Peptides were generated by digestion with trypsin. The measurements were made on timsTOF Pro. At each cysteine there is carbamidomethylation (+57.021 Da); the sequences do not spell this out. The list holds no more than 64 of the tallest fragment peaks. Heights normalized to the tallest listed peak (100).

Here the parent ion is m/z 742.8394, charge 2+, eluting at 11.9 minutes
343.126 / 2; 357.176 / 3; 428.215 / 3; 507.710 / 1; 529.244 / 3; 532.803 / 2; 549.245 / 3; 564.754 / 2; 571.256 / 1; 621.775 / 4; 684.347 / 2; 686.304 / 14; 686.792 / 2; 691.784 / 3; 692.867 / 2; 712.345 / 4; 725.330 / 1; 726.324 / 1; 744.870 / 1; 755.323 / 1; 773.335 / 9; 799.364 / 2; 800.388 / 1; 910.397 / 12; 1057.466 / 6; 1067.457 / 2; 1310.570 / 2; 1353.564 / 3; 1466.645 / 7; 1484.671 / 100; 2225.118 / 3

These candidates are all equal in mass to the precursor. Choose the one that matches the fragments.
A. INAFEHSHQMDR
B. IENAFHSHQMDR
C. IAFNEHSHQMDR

The peptide is IENAFHSHQMDR (B). Per candidate, the matched b and y ions number 7 for A, 13 for B and 7 for C.

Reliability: 99%
Marked peaks:
549.25 → y_4
686.30 → y_5 +H
773.34 → y_6 +S
910.40 → y_7 +H
1057.47 → y_8 +F
529.24 → y_8 2+
564.75 → y_9 2+ +A
621.78 → y_10 2+ +N
357.18 → b_3 +IEN
428.22 → b_4 +A
712.35 → b_6 +FH
799.36 → b_7 +S
1310.57 → b_11
755.32 → y_6-H2O
1353.56 → y_11-H2O
684.35 → a_6
1484.67 → p